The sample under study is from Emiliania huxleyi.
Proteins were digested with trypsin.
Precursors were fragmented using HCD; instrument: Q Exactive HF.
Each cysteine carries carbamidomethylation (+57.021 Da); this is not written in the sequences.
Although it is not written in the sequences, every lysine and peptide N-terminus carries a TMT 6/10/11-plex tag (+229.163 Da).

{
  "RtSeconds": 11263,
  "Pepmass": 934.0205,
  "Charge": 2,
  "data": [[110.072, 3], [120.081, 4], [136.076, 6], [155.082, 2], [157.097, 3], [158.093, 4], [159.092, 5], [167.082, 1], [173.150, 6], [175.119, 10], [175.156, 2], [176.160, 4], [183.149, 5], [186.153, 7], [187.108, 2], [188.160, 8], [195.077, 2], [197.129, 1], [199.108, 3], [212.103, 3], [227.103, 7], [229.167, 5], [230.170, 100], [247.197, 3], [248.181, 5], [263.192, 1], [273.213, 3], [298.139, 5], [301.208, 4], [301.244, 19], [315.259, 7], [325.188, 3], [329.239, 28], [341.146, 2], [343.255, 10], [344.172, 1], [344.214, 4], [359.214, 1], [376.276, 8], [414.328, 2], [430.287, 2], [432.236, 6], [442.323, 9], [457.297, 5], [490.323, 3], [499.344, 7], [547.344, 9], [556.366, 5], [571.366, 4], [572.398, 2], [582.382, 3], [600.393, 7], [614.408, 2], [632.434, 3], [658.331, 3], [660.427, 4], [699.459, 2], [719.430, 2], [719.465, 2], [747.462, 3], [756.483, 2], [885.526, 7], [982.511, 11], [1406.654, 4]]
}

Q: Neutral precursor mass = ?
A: 1866.026 Da, found by subtracting 1.00728 from the m/z and multiplying the difference by 2.

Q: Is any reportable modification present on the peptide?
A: No, nothing to report.

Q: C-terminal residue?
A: R = arginine.

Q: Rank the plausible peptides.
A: LLGSVGEPINPEAWR (prob. 0.99)

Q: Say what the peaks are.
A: {"y(1)-17": 158.093, "immonium W": 159.092, "y(1)": 175.119, "tag ion": 230.170, "a(1)": 315.259, "b(1)": 343.255, "y(2)-17": 344.172, "y(3)": 432.236, "a(4)": 572.398, "b(4)-18": 582.382, "b(4)": 600.393, "y(5)": 658.331, "b(5)": 699.459, "b(6)": 756.483, "b(7)": 885.526, "y(8)": 982.511}

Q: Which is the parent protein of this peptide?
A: Acetyl-coenzyme A synthetase (EMIHUDRAFT_451133, R1CA29), residues 431 to 445.